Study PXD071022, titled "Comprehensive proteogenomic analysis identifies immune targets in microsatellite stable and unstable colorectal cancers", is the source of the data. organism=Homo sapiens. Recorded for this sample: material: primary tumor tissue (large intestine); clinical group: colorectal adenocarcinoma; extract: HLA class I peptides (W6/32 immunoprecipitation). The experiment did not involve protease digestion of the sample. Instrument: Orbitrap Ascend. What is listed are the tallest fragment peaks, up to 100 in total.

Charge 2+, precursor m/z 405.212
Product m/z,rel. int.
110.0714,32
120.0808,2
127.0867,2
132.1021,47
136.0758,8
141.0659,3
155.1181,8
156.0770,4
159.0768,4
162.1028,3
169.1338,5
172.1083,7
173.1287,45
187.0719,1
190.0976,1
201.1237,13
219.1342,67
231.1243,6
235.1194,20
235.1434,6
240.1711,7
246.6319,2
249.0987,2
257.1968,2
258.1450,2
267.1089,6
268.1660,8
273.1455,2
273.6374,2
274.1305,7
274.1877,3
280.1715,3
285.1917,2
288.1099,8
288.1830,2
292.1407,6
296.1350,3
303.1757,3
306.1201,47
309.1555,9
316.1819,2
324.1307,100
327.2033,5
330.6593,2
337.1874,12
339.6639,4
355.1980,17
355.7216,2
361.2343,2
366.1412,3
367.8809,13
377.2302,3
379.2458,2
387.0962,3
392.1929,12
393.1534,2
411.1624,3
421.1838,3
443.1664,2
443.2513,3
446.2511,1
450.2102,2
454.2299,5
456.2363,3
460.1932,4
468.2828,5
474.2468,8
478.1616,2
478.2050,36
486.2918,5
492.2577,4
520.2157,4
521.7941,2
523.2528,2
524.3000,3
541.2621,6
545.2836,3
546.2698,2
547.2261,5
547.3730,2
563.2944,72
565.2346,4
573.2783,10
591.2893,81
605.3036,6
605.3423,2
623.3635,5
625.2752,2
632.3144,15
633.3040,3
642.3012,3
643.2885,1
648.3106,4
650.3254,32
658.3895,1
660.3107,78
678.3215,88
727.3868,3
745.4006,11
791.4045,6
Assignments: y_1 (132.1021) | y_2 (219.1342) | y_5 (486.2918) | b_2 (187.0719) | b_3 (324.1307) | b_4 (421.1838) | b_5 (478.2050) | b_6 (591.2893) | b_7 (678.3215) | b_7^2+ (339.6639) | y_2-H2O (201.1237) | y_5-H2O (468.2828) | y_6-H2O (605.3423) | y_6-H2O^2+ (303.1757) | b_3-H2O (306.1201) | b_5-H2O (460.1932) | b_6-H2O (573.2783) | b_7-H2O (660.3107) | b_7-H2O^2+ (330.6593) | a_2 (159.0768) | a_3 (296.1350) | a_5 (450.2102) | a_6 (563.2944) | a_7 (650.3254) | internal HP (235.1194) | internal EH-H2O (249.0987) | internal GLS (258.1450) | internal EH (267.1089) | internal PGL (268.1660) | internal HPG (292.1407) | internal PGLS (355.1980) | imm. H (110.0714)
Best hit: GEHPGLSI
Confidence in the match: confident, 99%
Modified residues: none; Molecular formula: C35H56N10O12; Theoretical neutral mass: 808.4079 Da; Matched intensity: 70%; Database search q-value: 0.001